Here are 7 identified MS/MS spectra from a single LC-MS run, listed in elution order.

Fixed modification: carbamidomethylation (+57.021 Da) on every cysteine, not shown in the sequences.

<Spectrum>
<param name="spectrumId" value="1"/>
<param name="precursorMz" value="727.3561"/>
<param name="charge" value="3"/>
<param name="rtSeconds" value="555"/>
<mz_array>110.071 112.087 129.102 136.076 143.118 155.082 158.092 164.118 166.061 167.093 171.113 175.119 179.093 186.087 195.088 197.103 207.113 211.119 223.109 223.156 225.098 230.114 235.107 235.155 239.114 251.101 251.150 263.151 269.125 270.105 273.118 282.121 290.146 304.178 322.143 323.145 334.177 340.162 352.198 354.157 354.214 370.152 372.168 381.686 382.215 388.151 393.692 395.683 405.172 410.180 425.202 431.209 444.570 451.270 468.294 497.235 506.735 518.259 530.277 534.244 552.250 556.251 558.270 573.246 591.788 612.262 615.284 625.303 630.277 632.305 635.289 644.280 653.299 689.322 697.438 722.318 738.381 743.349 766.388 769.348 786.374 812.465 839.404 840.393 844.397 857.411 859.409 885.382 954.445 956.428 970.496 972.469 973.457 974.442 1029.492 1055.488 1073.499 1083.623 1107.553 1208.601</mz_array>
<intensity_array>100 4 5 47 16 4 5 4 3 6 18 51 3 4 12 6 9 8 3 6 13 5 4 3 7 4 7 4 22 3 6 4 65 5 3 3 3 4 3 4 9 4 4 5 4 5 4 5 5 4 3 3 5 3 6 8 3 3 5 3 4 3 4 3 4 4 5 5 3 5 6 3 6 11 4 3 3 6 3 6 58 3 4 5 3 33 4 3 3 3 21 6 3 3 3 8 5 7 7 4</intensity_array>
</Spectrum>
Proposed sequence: VAYSHGQTQTHLAPGNIDDR
Chance of being right: 99%
Alternative assignments: none found
Fragment matches:
110.071 → imm. H
112.087 → imm. R-NH3
136.076 → imm. Y
143.118 → a2
155.082 → internal PG
158.092 → y1-NH3
167.093 → internal HG-CO
171.113 → b2
175.119 → y1
186.087 → internal GQ
195.088 → internal HG
197.103 → internal SH-CO
207.113 → internal AY-CO
211.119 → internal TH-CO
223.109 → internal YS-CO
223.156 → internal HL-CO
225.098 → internal SH
230.114 → internal QT
235.107 → internal AY
239.114 → internal TH
251.101 → internal YS
251.150 → internal HL
269.125 → internal PGN
273.118 → y2-NH3
282.121 → internal SHG
290.146 → y2
323.145 → internal HGQ
334.177 → b3
340.162 → internal APGN
352.198 → internal THL
388.151 → y3-NH3
393.692 → y7^2
405.172 → y3
410.180 → internal SHGQ
497.235 → internal PGNID
518.259 → y4
558.270 → b5
612.262 → internal PGNIDD
615.284 → b6
632.305 → y5
689.322 → y6
743.349 → b7
769.348 → y7-NH3
786.374 → y7
839.404 → y8-H2O
840.393 → y8-NH3
844.397 → b8
857.411 → y8
954.445 → b9-H2O
970.496 → y9
1055.488 → b10-H2O
1073.499 → b10
1107.553 → y10
1208.601 → y11

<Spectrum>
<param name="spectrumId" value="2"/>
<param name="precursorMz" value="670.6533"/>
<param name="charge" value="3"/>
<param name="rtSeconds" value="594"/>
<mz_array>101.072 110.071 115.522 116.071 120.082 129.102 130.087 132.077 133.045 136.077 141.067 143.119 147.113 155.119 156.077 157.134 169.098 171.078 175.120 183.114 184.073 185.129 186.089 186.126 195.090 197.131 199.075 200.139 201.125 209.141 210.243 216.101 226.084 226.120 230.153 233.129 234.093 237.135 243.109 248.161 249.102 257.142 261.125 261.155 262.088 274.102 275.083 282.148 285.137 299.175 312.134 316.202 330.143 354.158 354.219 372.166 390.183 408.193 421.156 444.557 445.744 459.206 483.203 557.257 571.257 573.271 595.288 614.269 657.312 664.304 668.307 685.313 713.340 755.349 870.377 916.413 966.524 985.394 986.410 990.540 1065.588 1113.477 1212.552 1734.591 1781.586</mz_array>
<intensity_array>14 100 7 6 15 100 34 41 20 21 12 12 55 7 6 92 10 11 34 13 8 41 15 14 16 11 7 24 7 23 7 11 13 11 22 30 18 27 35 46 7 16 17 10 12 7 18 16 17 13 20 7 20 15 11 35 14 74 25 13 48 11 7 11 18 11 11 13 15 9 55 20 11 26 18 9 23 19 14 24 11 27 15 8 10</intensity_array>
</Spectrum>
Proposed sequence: LANQSFHVKDDSPYCTK
Chance of being right: 99%
Alternative assignments: none found
Fragment matches:
101.072 → imm. Q
110.071 → imm. H
116.071 → y2-NH3^2
120.082 → imm. F
129.102 → y1-H2O
130.087 → y1-NH3
133.045 → imm. C(cam)
136.077 → imm. Y
147.113 → y1
157.134 → a2
185.129 → b2
186.089 → internal AN
209.141 → internal HV-CO
230.153 → y2-H2O
233.129 → internal PY-CO
234.093 → internal CT-CO
237.135 → internal HV
243.109 → internal NQ
248.161 → y2
257.142 → internal FH-CO
261.125 → internal PY
262.088 → internal CT
282.148 → b3-NH3
285.137 → internal FH
299.175 → b3
312.134 → internal NQS-H2O
330.143 → internal NQS
354.158 → internal SFH-H2O
372.166 → internal SFH
390.183 → y3-H2O
408.193 → y3
421.156 → internal PYC
557.257 → y9^2
571.257 → y4
668.307 → y5
755.349 → y6
870.377 → y7
985.394 → y8
1113.477 → y9
1212.552 → y10

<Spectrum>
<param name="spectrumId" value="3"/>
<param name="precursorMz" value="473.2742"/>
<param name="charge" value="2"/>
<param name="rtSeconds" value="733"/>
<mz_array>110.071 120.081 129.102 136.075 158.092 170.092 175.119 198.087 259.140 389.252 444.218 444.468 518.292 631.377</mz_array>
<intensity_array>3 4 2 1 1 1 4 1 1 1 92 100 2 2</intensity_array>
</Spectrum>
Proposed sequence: QSVLEITR
Chance of being right: 90%
Alternative assignments: none found
Fragment matches:
158.092 → y1-NH3
175.119 → y1
198.087 → b2-H2O
259.140 → y2-NH3
389.252 → y3
518.292 → y4
631.377 → y5

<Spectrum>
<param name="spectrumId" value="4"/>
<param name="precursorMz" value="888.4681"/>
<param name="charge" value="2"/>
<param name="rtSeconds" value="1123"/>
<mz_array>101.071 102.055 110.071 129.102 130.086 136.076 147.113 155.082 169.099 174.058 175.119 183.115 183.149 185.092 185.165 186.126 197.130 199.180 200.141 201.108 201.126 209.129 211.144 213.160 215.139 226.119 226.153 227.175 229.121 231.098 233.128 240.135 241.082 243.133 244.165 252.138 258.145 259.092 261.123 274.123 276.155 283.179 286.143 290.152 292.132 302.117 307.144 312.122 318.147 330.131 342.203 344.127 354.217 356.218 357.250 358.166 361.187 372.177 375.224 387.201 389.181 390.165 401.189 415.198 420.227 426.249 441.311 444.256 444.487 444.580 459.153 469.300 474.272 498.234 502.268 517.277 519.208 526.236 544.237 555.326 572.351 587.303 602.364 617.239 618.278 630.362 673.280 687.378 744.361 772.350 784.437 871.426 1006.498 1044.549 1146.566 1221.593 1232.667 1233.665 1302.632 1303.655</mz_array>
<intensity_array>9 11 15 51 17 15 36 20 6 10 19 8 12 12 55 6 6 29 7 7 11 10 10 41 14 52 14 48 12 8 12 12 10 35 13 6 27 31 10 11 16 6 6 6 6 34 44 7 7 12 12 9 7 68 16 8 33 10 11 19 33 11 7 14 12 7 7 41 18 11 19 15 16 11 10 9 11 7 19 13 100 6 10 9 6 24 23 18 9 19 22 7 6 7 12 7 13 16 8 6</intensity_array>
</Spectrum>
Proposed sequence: KPGAYLPGPYEEVVEK
Chance of being right: 90%
Alternative assignments: none found
Fragment matches:
102.055 → imm. E
129.102 → y1-H2O
130.086 → y1-NH3
136.076 → imm. Y
147.113 → y1
209.129 → b2-NH3
226.153 → b2
258.145 → y2-H2O
276.155 → y2
283.179 → b3
354.217 → b4
375.224 → y3
517.277 → b5
587.303 → b11^2
602.364 → a6
630.362 → b6
784.437 → b8
1044.549 → b10
1146.566 → y10
1302.632 → b12

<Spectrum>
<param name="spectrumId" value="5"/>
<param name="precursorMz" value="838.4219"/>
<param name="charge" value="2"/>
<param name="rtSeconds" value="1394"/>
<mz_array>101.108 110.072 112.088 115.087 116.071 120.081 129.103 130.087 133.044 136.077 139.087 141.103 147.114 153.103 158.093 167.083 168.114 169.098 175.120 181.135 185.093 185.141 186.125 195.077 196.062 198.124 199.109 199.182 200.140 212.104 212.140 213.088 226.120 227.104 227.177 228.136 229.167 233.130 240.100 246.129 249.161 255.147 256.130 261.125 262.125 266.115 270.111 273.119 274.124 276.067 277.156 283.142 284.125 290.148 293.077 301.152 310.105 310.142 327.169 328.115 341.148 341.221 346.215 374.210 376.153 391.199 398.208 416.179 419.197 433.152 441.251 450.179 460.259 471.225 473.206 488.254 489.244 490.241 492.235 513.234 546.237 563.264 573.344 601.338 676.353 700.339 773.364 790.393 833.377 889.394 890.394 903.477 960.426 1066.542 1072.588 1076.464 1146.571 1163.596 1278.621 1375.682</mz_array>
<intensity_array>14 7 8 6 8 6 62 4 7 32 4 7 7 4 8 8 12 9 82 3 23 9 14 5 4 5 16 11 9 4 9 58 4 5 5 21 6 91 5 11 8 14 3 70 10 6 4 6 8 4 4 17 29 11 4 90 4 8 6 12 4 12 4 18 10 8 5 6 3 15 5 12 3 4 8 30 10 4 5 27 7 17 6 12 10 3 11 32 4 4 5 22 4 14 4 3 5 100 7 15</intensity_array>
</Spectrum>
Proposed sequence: KGDPDPYINILCDR
Chance of being right: 99%
Alternative assignments: none found
Fragment matches:
101.108 → a1
112.088 → imm. R-NH3
133.044 → imm. C(cam)
136.077 → imm. Y
158.093 → y1-NH3
168.114 → b2-H2O
169.098 → b2-NH3
175.120 → y1
185.093 → internal DP-CO
186.125 → b2
199.182 → internal IL-CO
200.140 → internal IN-CO
213.088 → internal DP
227.177 → internal IL
228.136 → internal IN
233.130 → internal PY-CO
246.129 → internal LC-CO
249.161 → internal YI-CO
261.125 → internal PY
270.111 → internal GDP
273.119 → y2-NH3
274.124 → internal LC
276.067 → internal CD
277.156 → internal YI
283.142 → b3-H2O
284.125 → b3-NH3
290.148 → y2
301.152 → b3
310.142 → internal PDP
328.115 → internal DPD
341.221 → internal INI
374.210 → internal PYI
376.153 → internal DPY
391.199 → internal YIN
398.208 → b4
433.152 → y3-NH3
450.179 → y3
473.206 → internal PDPY
488.254 → internal PYIN
492.235 → b9-NH3^2
513.234 → b5
546.237 → y4-NH3
563.264 → y4
601.338 → internal PYINI
676.353 → y5
700.339 → internal PDPYIN
773.364 → y6-NH3
790.393 → y6
903.477 → y7
1066.542 → y8
1146.571 → y9-NH3
1163.596 → y9
1278.621 → y10
1375.682 → y11

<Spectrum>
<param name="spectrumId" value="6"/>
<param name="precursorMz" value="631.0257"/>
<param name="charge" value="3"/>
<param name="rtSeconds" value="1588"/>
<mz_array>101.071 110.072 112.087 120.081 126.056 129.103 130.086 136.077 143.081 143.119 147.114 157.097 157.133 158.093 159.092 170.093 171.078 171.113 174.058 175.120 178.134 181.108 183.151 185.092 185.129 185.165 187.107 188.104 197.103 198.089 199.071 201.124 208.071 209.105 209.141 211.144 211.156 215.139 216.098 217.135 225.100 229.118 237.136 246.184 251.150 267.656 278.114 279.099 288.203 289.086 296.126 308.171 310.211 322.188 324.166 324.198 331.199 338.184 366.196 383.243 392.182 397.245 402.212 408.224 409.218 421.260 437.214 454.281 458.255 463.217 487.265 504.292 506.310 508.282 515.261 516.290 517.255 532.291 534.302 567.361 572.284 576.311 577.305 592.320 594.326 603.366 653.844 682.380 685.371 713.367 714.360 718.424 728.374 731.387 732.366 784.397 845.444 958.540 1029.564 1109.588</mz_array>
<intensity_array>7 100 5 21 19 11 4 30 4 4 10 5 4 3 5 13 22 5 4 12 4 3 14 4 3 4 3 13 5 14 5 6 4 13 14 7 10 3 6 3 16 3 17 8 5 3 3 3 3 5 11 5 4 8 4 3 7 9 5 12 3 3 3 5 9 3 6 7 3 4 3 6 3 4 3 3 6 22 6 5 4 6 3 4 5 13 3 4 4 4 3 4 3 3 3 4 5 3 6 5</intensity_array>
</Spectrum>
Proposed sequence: QSPLVSHLALYDIAHVK
Chance of being right: 99%
Alternative assignments: none found
Fragment matches:
101.071 → a1
110.072 → imm. H
129.103 → y1-H2O
130.086 → y1-NH3
136.077 → imm. Y
147.114 → y1
188.104 → a2
198.089 → b2-H2O
199.071 → b2-NH3
216.098 → b2
246.184 → y2
296.126 → b3-NH3
308.171 → internal AHV
310.211 → internal PLV
322.188 → internal HLA
324.166 → internal VSH
338.184 → internal SHL
366.196 → b7-H2O^2
383.243 → y3
392.182 → internal LYD
397.245 → internal SPLV
408.224 → b4-H2O
409.218 → internal SHLA
421.260 → internal IAHV
437.214 → internal DIAH
454.281 → y4
458.255 → b9-H2O^2
463.217 → internal ALYD
508.282 → b5-NH3
534.302 → internal PLVSH
567.361 → y5
594.326 → b6-H2O
653.844 → b12-H2O^2
682.380 → y6
731.387 → b7-H2O
732.366 → b7-NH3
845.444 → y7
958.540 → y8
1029.564 → y9

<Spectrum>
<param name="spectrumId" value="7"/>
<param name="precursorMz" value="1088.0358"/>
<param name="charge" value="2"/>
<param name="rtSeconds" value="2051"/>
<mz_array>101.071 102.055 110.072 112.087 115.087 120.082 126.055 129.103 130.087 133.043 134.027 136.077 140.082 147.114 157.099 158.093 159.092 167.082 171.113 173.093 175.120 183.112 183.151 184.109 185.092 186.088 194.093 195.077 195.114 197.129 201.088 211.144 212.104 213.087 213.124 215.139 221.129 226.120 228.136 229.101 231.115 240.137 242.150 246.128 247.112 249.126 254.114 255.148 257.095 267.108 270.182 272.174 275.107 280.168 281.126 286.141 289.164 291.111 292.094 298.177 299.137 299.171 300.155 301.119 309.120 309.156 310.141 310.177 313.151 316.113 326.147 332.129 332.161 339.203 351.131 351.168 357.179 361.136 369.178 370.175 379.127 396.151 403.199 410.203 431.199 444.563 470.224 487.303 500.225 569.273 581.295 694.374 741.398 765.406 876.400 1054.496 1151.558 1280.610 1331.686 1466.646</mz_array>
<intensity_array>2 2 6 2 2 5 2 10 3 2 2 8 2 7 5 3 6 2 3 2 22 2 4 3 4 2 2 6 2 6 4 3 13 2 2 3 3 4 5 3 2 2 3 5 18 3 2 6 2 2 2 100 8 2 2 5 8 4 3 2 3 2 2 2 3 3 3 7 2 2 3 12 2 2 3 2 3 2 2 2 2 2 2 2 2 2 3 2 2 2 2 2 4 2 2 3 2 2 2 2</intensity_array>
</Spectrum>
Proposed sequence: NPNSPPNTWISSDALGDVYK
Chance of being right: 90%
Alternative assignments: none found
Fragment matches:
129.103 → y1-H2O
130.087 → y1-NH3
136.077 → imm. Y
147.114 → y1
159.092 → imm. W
184.109 → a2
194.093 → b2-H2O
195.077 → b2-NH3
212.104 → b2
309.120 → b3-NH3
310.177 → y2
326.147 → b3
396.151 → b4-NH3
581.295 → y5
694.374 → y6
765.406 → y7
1054.496 → y10

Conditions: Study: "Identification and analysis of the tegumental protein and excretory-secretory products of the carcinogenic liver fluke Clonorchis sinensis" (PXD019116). Organisms in this study: Rattus norvegicus and Clonorchis sinensis. Recorded for this sample: time: adult stage. Proteins were subjected to digestion with trypsin. For these measurements the instrument was LTQ Orbitrap Elite.